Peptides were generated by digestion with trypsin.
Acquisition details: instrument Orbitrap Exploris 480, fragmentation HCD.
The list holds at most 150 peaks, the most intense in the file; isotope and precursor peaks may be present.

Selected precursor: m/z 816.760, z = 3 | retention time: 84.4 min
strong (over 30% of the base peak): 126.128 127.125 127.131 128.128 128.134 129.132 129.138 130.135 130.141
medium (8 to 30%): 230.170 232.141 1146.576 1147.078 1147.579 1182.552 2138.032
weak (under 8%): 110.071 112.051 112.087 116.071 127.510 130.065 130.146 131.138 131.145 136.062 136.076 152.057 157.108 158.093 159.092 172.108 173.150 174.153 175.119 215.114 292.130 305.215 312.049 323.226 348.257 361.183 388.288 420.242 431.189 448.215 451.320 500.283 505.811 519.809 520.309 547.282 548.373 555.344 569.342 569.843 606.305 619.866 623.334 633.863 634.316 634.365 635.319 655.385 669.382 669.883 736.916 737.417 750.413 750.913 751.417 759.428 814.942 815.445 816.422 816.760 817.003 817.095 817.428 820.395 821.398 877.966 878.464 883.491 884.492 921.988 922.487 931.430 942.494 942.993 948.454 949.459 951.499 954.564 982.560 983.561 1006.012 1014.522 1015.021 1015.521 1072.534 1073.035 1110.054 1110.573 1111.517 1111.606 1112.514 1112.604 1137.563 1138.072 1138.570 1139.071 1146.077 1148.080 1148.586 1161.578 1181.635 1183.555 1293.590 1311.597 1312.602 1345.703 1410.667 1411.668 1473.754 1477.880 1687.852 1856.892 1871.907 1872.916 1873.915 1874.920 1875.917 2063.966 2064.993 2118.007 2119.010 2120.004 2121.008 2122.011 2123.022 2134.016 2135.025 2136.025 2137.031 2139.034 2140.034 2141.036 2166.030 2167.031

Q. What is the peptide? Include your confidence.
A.
1. (tmtpro)-DGEK(tmtpro)VEAYQWSVSEGR: high

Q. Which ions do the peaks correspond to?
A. 175.12: y1 | 232.14: y2 | 361.18: y3 | 448.22: y4 | 547.28: y5 | 634.32: y6 | 820.40: y7 | 948.45: y8 | 1111.52: y9 | 1182.55: y10 | 1311.60: y11 | 1410.67: y12 | 921.99: y13(2+) | 1015.02: y15(2+) | 420.24: b1 | 606.31: b3 | 519.81: b4(2+) | 569.34: b5(2+) | 633.86: b6(2+) | 669.38: b7(2+) | 750.91: b8(2+) | 814.94: b9(2+) | 951.50: b11(2+) | 157.11: y1-H2O | 158.09: y1-NH3 | 215.11: y2-NH3 | 431.19: y4-NH3 | 931.43: y8-NH3 | 1293.59: y11-H2O | 1006.01: y15-H2O(2+) | 942.49: b11-H2O(2+) | 816.76: precursor(3+) | 292.13: int YQ | 112.09: Imm-R-NH3 | 136.08: Imm-Y | 159.09: Imm-W | 305.22: intact tag | 126.13: reporter ion | 127.13: reporter ion | 127.13: reporter ion | 128.13: reporter ion | 128.13: reporter ion | 129.13: reporter ion | 129.14: reporter ion | 130.14: reporter ion | 130.14: reporter ion | 130.15: reporter ion | 131.14: reporter ion | 131.15: reporter ion | 520.31: b4(2+) isotope | 569.84: b5(2+) isotope | 634.37: b6(2+) isotope | 635.32: y6 isotope | 669.88: b7(2+) isotope | 751.42: b8(2+) isotope | 815.45: b9(2+) isotope | 817.10: precursor(3+) isotope | 817.43: precursor(3+) 2nd isotope | 821.40: y7 isotope | 922.49: y13(2+) isotope | 942.99: b11-H2O(2+) isotope | 949.46: y8 isotope | 1015.52: y15(2+) isotope | 1112.51: y9 isotope | 1183.56: y10 isotope | 1312.60: y11 isotope | 1411.67: y12 isotope

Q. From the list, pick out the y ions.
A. y1, y2, y3, y4, y5, y6, y7, y8, y9, y10, y11, y12, y13 and y15.